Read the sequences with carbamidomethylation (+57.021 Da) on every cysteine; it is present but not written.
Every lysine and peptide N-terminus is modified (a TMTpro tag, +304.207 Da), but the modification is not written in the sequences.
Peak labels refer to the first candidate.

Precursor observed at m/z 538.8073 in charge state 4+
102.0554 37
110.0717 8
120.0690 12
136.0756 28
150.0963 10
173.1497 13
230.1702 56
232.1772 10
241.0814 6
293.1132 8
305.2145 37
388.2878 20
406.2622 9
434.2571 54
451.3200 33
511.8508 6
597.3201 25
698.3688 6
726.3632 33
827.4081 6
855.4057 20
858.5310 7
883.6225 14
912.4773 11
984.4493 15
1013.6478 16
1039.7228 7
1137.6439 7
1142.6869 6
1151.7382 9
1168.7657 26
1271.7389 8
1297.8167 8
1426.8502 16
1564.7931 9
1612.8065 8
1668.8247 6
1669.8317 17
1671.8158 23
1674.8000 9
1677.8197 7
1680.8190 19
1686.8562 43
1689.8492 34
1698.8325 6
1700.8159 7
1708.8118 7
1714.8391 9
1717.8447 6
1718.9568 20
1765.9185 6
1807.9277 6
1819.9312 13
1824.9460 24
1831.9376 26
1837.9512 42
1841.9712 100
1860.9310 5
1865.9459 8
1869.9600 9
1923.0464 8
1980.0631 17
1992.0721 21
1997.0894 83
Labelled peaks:
102.0554  Imm-E
136.0756  Imm-Y
305.2145  tag ion
406.2622  a1
434.2571  b1
451.3200  y1
511.8508  y3-NH3++
597.3201  b2
698.3688  a3
726.3632  b3
827.4081  a4
855.4057  b4
883.6225  y2
984.4493  b5
1039.7228  y3
1151.7382  y4-NH3
1168.7657  y4
1297.8167  y5
1426.8502  y6
1718.9568  y8
Proposed sequence: EYEEEERKK, near certain, 99%
Molecular formula: C76[13C]21H157N17[15N]6O30 | Monoisotopic mass: 2151.1993 Da | Precursor mass error: +0.4 ppm | Bond coverage: 8 of 8 | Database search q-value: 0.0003 | Protein match: Hsp90 co-chaperone Cdc37 (CDC37, Q16543) | Protein positions: 277-285 | Species: Homo sapiens | Order not shown by the fragments: none

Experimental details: The sample analysed here came from Homo sapiens. Secretome or cell samples prepared by SP3 with trypsin/LysC digestion, TMT or TMTpro labelling, and high-pH reversed-phase fractionation. Nano-LC C18 (50 cm) separation, data-dependent HCD on Q Exactive or Orbitrap Fusion Lumos. Sample details: strain: HepaRG. Proteins were cut into peptides with trypsin.